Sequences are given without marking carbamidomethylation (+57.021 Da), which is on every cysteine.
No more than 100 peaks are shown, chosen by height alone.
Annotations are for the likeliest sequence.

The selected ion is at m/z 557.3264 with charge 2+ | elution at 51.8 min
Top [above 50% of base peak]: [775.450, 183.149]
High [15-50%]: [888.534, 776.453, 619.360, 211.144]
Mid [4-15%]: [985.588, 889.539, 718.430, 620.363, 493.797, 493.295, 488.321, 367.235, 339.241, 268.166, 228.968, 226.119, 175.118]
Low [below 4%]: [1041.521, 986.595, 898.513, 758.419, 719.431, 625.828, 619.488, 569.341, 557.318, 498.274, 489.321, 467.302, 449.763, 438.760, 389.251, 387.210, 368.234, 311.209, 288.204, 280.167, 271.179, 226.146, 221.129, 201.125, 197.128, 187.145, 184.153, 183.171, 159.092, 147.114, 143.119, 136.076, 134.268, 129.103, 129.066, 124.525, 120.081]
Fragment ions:
775.45,y7
183.15,int(PI-CO)
776.45,y7 iso1
619.36,y5
888.53,y8
211.14,int(PI)
493.30,y9++
226.12,b3
718.43,y6
889.54,y8 iso1
268.17,int(PIG)
488.32,y4
985.59,y9
175.12,y1
493.80,y9++ iso1
620.36,y5 iso1
367.24,int(PIGV)
389.25,y3
719.43,y6 iso1
184.15,int(PI-CO) iso1
129.07,b2
986.60,y9 iso1
201.13,int(VT)
498.27,int(PIGVM)
758.42,y7-NH3
271.18,y2-NH3
288.20,y2
489.32,y4 iso1
Peptide candidates:
1) GAPIGVMVTLR (99%)
Mods: none | Formula: C49H88N14O13S | Theoretical neutral mass: 1112.6376 Da | Error: +0.6 ppm | Bonds covered: 9 of 10 | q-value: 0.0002 | Observed mass: 1112.638 Da | Residues the ladder does not order: G1-A2

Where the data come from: Experimental condition: organism: Metallosphaera javensis; material: whole cells; treatment: none (host monoculture). The protein sample was treated with trypsin for digestion. Mass spectrometer: Orbitrap Exploris 480. Fragmentation method: HCD.